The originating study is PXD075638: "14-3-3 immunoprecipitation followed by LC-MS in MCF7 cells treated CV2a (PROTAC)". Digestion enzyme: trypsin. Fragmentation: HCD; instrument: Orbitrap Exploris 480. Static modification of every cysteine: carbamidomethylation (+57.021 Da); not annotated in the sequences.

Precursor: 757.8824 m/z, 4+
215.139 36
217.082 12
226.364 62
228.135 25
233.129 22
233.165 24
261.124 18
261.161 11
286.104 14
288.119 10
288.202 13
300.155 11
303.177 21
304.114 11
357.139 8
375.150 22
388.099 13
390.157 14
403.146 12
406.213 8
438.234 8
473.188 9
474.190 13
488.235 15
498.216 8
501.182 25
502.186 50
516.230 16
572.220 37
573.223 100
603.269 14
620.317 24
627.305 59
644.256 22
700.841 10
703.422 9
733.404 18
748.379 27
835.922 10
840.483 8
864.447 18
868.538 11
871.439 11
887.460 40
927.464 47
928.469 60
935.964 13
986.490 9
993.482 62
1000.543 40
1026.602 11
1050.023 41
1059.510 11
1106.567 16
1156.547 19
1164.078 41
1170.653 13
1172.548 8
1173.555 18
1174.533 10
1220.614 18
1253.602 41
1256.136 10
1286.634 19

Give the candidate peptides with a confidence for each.
* TISSEALDILDEACEDKANLHALIQMK | very high

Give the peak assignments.
| m/z | ion |
|---|---|
| 215.139 | b2 |
| 261.124 | y2-NH3 |
| 286.104 | int. SSE-H2O |
| 288.119 | int. SEA |
| 300.155 | int. ALD |
| 304.114 | int. SSE |
| 375.150 | int. SSEA |
| 406.213 | y3 |
| 703.422 | y6 |
| 835.922 | y14++ |
| 840.483 | y7 |
| 871.439 | y15++ |
| 927.464 | y16-NH3++ |
| 935.964 | y16++ |
| 993.482 | y17++ |
| 1050.023 | y18++ |
| 1106.567 | y19++ |
| 1164.078 | y20++ |
| 1220.614 | y21++ |
| 1256.136 | y22++ |

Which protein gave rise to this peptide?
Rapamycin-insensitive companion of mTOR (RICTOR, Q6R327), residues 765 to 791.

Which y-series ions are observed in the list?
y3, y6, y7, y14, y15, y16, y17, y18, y19, y20, y21 and y22.

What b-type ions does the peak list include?
b2.